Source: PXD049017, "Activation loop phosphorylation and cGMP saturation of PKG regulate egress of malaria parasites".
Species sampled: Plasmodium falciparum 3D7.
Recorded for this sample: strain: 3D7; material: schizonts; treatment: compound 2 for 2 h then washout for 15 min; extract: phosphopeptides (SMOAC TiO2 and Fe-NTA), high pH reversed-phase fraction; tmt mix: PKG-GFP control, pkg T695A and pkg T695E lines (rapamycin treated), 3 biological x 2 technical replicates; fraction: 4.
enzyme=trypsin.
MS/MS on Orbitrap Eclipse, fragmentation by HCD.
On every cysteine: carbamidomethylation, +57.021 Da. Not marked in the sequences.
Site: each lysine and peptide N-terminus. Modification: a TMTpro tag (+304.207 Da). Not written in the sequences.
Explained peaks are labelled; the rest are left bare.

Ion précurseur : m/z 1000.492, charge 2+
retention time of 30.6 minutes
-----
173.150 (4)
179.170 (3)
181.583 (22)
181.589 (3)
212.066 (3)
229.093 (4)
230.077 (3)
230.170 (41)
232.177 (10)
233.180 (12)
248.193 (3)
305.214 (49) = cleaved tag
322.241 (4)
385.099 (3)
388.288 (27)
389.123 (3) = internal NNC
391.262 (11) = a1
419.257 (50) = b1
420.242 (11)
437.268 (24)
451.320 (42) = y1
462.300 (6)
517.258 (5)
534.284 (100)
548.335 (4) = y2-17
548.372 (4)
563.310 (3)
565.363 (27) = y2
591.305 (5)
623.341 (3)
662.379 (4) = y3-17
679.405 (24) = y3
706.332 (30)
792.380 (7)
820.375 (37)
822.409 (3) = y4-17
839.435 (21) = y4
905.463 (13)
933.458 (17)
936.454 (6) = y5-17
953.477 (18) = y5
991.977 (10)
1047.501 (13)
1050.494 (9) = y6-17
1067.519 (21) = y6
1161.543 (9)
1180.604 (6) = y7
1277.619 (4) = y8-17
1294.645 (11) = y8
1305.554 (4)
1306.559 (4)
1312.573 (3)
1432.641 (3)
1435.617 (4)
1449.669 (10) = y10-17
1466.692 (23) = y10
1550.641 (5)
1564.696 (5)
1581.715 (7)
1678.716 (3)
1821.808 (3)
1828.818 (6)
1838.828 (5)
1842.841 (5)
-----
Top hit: NNGDNINNCNNK isolated at M+1
Estimated confidence: highly likely, 90%
Lower-ranked matches: DNNS[Phospho]LLS[Phospho]INNK [less likely, 5%]
PTMs: only the fixed ones; Formula: C67[13C]14H133N23[15N]4O29S; Explained intensity: 41%; Bond coverage: 10 of 11; Measured neutral mass: 1998.969 Da (M+1 peak); Order not fixed by the main ion series: G3-D4